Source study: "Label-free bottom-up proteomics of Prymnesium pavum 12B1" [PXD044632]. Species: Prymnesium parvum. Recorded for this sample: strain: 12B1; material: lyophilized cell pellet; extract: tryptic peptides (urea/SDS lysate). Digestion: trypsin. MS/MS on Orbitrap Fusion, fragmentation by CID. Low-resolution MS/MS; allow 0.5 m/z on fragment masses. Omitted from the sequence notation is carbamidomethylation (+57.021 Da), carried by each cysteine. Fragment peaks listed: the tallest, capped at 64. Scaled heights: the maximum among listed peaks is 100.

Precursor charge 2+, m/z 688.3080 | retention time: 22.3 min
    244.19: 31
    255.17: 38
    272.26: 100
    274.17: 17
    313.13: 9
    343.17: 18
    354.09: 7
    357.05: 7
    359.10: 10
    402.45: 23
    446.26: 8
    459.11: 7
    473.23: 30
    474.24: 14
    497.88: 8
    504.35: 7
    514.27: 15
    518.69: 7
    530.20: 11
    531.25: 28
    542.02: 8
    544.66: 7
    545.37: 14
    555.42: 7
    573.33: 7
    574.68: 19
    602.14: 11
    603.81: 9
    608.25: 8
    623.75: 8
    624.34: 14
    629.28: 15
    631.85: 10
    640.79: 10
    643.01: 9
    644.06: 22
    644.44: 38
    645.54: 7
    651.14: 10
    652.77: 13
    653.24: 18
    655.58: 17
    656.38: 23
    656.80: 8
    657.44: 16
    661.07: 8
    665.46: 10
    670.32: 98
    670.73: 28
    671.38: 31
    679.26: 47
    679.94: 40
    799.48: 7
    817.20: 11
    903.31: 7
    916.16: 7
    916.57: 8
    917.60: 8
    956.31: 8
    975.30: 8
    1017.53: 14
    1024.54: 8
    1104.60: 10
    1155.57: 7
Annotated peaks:
m/z 359.10: b3
m/z 402.45: y4
m/z 473.23: y5
m/z 531.25: a5
m/z 656.38: b6-NH3
m/z 679.26: prec-H2O++
m/z 799.48: y8-H2O
m/z 817.20: y8
m/z 903.31: b8
m/z 916.57: y9
m/z 956.31: b9-H2O
m/z 1017.53: y10
m/z 1155.57: b11-NH3
Call: M(+15.99)PNTVNDDAPTGK
Confidence in the match: good
Modifications: oxidation on M1
Calculated mass: 1374.6085 Da
Precursor error: -5.2 ppm
Backbone bonds with an ion: 5 of 12
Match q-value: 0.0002
Protein: Non-specific serine/threonine protein kinase (AB1Y20_014301, A0AB34IFE2)
Protein positions: 1121-1133
Neutral mass: 1374.601 Da